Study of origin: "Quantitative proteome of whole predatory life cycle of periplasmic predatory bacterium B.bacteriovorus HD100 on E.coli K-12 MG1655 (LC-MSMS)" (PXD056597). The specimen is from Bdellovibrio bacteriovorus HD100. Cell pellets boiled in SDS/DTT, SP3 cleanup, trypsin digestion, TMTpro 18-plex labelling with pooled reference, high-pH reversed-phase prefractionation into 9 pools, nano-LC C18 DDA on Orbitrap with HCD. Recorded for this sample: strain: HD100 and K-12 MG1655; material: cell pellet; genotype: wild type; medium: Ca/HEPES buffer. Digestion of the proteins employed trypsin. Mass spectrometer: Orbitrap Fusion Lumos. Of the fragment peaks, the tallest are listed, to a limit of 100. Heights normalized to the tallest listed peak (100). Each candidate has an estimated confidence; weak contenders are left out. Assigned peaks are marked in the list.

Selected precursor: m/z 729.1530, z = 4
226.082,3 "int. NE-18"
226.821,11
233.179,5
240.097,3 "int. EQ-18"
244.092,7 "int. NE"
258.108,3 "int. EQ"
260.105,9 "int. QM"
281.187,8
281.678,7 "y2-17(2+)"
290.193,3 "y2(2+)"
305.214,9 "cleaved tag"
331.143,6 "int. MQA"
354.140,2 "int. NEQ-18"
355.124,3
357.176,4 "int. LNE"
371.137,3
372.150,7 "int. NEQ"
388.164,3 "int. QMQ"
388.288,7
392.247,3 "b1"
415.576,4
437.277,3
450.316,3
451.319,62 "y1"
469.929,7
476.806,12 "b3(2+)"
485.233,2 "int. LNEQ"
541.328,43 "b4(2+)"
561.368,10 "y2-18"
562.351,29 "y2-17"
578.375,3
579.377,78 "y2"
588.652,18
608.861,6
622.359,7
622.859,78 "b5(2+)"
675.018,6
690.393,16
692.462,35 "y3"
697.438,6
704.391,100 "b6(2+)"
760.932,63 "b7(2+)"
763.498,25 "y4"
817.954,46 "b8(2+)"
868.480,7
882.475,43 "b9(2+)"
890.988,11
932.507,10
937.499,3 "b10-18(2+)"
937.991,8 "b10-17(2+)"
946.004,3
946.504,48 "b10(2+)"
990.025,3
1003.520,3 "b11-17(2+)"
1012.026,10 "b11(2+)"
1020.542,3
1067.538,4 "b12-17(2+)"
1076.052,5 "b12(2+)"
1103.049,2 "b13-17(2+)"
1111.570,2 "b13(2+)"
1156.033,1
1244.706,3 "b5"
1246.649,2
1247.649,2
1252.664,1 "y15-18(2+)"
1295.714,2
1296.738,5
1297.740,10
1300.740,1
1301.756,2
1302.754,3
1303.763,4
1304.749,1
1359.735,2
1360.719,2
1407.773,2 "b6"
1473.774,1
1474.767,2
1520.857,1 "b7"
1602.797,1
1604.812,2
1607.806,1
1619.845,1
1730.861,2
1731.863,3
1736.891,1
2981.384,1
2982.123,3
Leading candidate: [TMTpro]-SQK[TMTpro]EYYLNEQMQAIQK[TMTpro]
Conf.: 99%
Lower-ranked matches: none found
Modifications: a TMTpro tag on the N-terminus, a TMTpro tag on K3 and a TMTpro tag on K16 | Elemental formula: C111[13C]21H212N26[15N]6O38S | Calculated monoisotopic mass: 2912.5888 Da | Mass error: -2.0 ppm | Cleavages seen: 14 of 15 | Taxon: Bdellovibrio bacteriovorus | Observed mass: 2912.583 Da | Residues the ladder does not order: Q2-K3